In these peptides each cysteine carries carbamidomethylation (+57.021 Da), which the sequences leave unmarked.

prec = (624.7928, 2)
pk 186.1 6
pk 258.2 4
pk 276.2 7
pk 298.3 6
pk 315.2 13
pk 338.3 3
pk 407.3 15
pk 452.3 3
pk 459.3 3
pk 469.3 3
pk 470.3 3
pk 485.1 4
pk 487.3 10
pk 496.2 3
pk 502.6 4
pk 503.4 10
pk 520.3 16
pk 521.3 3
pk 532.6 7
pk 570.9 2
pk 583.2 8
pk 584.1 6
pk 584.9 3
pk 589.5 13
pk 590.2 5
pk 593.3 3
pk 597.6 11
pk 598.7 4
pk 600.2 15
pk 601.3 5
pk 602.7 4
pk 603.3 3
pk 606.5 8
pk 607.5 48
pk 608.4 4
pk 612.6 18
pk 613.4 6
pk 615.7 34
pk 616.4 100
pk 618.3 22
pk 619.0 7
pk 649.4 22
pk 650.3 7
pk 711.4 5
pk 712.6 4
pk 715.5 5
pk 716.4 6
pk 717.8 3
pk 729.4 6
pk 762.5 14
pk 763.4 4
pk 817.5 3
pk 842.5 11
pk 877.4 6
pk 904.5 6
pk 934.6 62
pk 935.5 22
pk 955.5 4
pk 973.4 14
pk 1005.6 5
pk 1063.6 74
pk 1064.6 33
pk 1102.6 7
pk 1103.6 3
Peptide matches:
* GQEGDIELMEK: 99%
Molecular formula: C51H85N13O21S
Mass error: +0.5 ppm
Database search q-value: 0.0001
Precursor neutral mass: 1247.571 Da
Stretches of unproven order: G1-Q2
Peaks accounted for:
186.1	b2
258.2	y2-H2O
276.2	y2
298.3	b3-NH3
315.2	b3
407.3	y3
469.3	b5-H2O
470.3	b5-NH3
487.3	b5
520.3	y4
521.3	y4 M+1
600.2	b6
601.3	b6 M+1
615.7	parent-H2O++
649.4	y5
650.3	y5 M+1
711.4	b7-H2O
729.4	b7
762.5	y6
763.4	y6 M+1
842.5	b8
877.4	y7
934.6	y8
935.5	y8 M+1
955.5	b9-H2O
973.4	b9
1063.6	y9
1064.6	y9 M+1
1102.6	b10
1103.6	b10 M+1

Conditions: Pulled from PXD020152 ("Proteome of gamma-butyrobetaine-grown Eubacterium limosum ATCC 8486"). Source organism: Eubacterium limosum. Conditions of this sample: strain: ATCC 8486; genome: CP019962.1; material: cells; treatment: gamma-butyrobetaine as growth substrate; dose: 50 mM; medium: defined anaerobic low salt medium. The proteins underwent trypsin digestion. Instrument = Orbitrap Fusion. Expect fragment mass errors of up to 0.5 m/z.